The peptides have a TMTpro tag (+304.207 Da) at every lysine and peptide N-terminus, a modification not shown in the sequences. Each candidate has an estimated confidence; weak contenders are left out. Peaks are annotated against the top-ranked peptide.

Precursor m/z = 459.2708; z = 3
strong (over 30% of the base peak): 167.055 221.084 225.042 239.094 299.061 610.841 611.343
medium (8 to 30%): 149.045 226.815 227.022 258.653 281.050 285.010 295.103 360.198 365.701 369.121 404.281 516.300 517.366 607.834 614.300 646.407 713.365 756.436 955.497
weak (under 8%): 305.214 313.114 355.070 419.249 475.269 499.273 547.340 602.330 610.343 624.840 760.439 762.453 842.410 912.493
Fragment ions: 258.653 is y4++, 305.214 is cleaved tag, 360.198 is y3+, 365.701 is y6++, 404.281 is b1+, 499.273 is y4-NH3+, 516.300 is y4+, 517.366 is b2+, 614.300 is y5-NH3+, 646.407 is b3+, 713.365 is y6-NH3+, 842.410 is y7-NH3+, 955.497 is y8-NH3+
Possible sequences:
1. VLEVDRQGR, very high, 99%
Calculated mass: 1374.7904 Da
Error: +0.1 ppm
Intensity explained: 17%
Bonds covered: 5 of 8

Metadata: Proteolysis: trypsin. Source instrument: Orbitrap Fusion Lumos.